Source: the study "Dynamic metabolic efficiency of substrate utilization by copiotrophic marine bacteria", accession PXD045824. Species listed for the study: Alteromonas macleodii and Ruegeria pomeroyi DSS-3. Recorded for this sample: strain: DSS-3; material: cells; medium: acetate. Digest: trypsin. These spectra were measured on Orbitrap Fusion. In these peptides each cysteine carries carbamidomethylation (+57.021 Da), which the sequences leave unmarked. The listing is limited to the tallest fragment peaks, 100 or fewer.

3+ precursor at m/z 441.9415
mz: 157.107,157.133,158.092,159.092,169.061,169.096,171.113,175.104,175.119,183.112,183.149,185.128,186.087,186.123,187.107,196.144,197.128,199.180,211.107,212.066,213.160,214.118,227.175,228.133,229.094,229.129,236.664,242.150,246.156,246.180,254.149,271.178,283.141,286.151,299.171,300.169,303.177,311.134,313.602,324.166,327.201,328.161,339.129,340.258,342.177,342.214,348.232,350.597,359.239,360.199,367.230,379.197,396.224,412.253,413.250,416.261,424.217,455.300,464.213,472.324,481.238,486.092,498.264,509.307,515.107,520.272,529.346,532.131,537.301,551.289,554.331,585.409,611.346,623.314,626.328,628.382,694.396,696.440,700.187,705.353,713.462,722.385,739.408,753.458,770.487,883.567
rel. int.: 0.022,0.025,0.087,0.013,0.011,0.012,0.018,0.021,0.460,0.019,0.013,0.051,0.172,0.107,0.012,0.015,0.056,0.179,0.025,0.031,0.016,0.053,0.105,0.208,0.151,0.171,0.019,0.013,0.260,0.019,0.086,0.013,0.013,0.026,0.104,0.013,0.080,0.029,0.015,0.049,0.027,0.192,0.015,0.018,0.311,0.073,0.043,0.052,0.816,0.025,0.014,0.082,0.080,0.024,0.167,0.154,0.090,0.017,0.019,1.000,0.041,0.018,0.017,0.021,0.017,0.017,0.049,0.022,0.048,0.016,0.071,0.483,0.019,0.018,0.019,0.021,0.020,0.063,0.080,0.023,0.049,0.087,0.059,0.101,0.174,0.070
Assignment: INNVLGQIILAR
Confidence in the match: 99%
PTMs: none; Theoretical neutral mass: 1322.8034 Da; Intensity explained: 80%; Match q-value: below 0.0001; From protein: Tryptophan synthase beta chain (trpB, Q5LV94); Protein's organism: Ruegeria pomeroyi; Precursor neutral mass: 1322.803 Da
Identified fragments: [(157.107, "y(1)-18"), (157.133, "LA-28 internal"), (158.092, "y(1)-17"), (171.113, "LG internal"), (175.119, "y(1)"), (185.128, "LA internal"), (186.087, "GQ internal"), (186.123, "NV-28 internal"), (199.180, "II-28 internal"), (211.107, "b(2)-17"), (213.160, "VL internal"), (214.118, "NV internal"), (227.175, "II internal"), (228.133, "b(2)"), (229.094, "NN internal"), (229.129, "y(2)-17"), (236.664, "y(4)^2"), (242.150, "QI internal"), (246.156, "y(2)"), (299.171, "LGQ internal"), (324.166, "b(3)-18"), (327.201, "NVL internal"), (328.161, "NNV internal"), (340.258, "IIL internal"), (342.177, "b(3)"), (342.214, "y(3)-17"), (359.239, "y(3)"), (412.253, "LGQI internal"), (424.217, "b(4)-17"), (455.300, "y(4)-17"), (472.324, "y(4)"), (537.301, "b(5)-17"), (554.331, "b(5)"), (585.409, "y(5)"), (611.346, "b(6)"), (696.440, "y(6)-17"), (713.462, "y(6)"), (722.385, "b(7)-17"), (739.408, "b(7)"), (753.458, "y(7)-17"), (770.487, "y(7)"), (883.567, "y(8)")]